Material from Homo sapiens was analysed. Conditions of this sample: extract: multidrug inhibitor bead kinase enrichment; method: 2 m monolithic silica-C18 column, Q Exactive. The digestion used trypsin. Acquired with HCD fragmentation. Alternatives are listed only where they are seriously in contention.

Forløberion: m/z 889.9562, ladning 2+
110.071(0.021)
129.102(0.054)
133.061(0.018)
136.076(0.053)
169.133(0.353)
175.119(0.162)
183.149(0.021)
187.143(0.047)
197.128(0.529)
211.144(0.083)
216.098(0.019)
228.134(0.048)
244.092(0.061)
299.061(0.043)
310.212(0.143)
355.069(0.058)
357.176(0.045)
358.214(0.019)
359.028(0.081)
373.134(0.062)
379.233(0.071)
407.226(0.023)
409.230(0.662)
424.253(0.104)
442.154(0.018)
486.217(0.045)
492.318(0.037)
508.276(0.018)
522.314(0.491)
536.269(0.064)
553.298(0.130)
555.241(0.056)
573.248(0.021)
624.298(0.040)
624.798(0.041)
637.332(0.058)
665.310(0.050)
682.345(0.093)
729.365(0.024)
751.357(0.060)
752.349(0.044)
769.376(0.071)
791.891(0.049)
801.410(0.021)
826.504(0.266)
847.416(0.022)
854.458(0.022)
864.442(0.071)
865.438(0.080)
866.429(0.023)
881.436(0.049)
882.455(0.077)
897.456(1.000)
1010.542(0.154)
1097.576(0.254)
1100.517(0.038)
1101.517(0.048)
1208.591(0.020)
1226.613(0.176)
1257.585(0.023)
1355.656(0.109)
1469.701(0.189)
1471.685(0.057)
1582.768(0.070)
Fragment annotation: [(175.119, "y1 +R"), (409.230, "y3 +PH"), (522.314, "y4 +I"), (897.456, "y7 +PYD"), (1010.542, "y8 +L"), (1097.576, "y9 +S"), (1226.613, "y10 +E"), (1355.656, "y11 +E"), (1469.701, "y12 +N"), (791.891, "y13++ +I"), (197.128, "b2 +PV"), (310.212, "b3 +I"), (424.253, "b4 +N"), (553.298, "b5 +E"), (682.345, "b6 +E"), (769.376, "b7 +S"), (882.455, "b8 +L"), (407.226, "b4-NH3"), (536.269, "b5-NH3"), (665.310, "b6-NH3"), (751.357, "b7-H2O"), (752.349, "b7-NH3"), (864.442, "b8-H2O"), (169.133, "a2"), (854.458, "a8"), (881.436, "precursor-NH3++"), (183.149, "internal LP-CO"), (211.144, "internal LP"), (216.098, "internal NE-CO"), (228.134, "internal IN"), (244.092, "internal NE"), (357.176, "internal INE"), (373.134, "internal NEE"), (486.217, "internal INEE"), (110.071, "H immonium"), (136.076, "Y immonium")]
Peptide: PVINEESLPYDIPHR - 99%
Mods: none; Error: -1.2 ppm; Share of listed intensity explained: 80%; Bond coverage: 10 of 14; Source protein: Receptor-interacting serine/threonine-protein kinase 2 (RIPK2, O43353); Protein's organism: Homo sapiens; Measured neutral mass: 1777.898 Da